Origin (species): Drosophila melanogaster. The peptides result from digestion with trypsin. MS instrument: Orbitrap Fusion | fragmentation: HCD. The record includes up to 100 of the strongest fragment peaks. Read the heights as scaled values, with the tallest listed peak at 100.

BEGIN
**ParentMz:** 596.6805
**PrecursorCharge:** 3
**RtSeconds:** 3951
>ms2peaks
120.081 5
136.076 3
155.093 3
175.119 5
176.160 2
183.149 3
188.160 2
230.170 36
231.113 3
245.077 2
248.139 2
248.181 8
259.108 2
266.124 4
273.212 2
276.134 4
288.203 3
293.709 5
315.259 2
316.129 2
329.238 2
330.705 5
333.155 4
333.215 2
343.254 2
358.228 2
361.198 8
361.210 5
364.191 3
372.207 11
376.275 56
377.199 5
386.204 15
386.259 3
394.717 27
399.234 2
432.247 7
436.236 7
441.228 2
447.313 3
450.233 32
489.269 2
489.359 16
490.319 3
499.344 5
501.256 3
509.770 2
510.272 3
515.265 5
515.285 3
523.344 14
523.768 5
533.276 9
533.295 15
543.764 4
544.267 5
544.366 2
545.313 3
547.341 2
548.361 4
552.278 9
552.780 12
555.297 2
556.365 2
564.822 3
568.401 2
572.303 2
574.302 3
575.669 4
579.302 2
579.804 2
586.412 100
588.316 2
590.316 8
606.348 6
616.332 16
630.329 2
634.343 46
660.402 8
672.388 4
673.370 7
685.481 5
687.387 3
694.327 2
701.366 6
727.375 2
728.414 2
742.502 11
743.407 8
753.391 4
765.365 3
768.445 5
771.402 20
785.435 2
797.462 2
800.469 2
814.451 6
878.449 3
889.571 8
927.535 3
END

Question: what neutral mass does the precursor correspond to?
The m/z less the proton mass (1.00728), all multiplied by 3, is 1787.020 Da.

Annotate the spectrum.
{"imm(F)": 120.081, "whole tag": 230.170, "QF-CO internal": 248.139, "HQ internal": 266.124, "QF internal": 276.134, "y3++": 293.709, "QFG internal": 333.155, "a1": 333.215, "b1": 361.210, "y1": 376.275, "b5-H2O++": 377.199, "b5++": 386.204, "b2": 432.247, "b6-H2O++": 441.228, "b6++": 450.233, "y2": 489.359, "b3-H2O": 515.285, "b7++": 523.768, "b3": 533.295, "b8-NH3++": 543.764, "b8-NH3++ 13C": 544.267, "b8++": 552.278, "b8++ 13C": 552.780, "y3-H2O": 568.401, "y3": 586.412, "a4": 606.348, "b4-H2O": 616.332, "b4": 634.343, "y4": 685.481, "y5": 742.502, "a5": 743.407, "b5-H2O": 753.391, "b5": 771.402, "y6": 889.571}

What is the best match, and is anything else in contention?
[TMT6plex]-MATTHQFGVPLK[TMT6plex] (very high, 99%)

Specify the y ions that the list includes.
y1, y2, y3, y4, y5 and y6.